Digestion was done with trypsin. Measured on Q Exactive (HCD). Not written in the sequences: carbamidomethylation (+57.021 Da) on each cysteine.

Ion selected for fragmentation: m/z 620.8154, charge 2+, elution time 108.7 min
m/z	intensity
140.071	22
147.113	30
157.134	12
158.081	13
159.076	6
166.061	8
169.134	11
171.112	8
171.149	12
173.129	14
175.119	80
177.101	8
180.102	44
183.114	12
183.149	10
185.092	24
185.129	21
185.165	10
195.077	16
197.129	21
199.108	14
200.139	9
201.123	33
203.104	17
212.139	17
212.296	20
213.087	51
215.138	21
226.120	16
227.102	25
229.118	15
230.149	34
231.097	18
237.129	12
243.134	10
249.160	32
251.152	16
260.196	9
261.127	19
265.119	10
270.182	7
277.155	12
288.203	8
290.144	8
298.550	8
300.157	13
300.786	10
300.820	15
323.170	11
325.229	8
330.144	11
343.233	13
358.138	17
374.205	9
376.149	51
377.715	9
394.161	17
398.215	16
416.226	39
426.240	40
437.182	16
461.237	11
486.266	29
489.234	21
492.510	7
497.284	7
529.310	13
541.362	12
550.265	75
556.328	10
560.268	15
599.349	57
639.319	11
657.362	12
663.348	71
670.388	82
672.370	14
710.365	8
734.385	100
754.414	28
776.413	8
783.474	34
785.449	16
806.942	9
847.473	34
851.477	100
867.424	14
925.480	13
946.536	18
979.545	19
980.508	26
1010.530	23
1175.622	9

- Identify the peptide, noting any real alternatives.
  ETYLAILM[Oxidation]DR
Probability correct: 99%

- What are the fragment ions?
  y1 = 175.119; y2 = 290.144; y3 = 437.182; y4 = 550.265; y5 = 663.348; y6 = 734.385; y7 = 847.473; y8 = 1010.530; b2 = 231.097; b3 = 394.161; y4-CH4SO = 486.266; y5-CH4SO = 599.349; y5-H2O^2 = 323.170; y6-CH4SO = 670.388; y7-CH4SO = 783.474; y8-CH4SO = 946.536; b2-H2O = 213.087; b3-H2O = 376.149; b4-H2O = 489.234; b5-H2O = 560.268; a2 = 203.104

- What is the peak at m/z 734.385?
  Peak m/z 734.385 -> y6: the last 6 residues (AILMDR), charge 1+.

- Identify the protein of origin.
  Succinate--CoA ligase [GDP-forming] subunit beta, mitochondrial (Suclg2, A0A8I6AHY6), residues 161 to 170.

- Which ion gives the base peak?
  m/z 734.385: y6, the last 6 residues (AILMDR), charge 1+.

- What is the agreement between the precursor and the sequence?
  The calculated m/z equals 620.8157; accordingly, the error equals -0.5 ppm.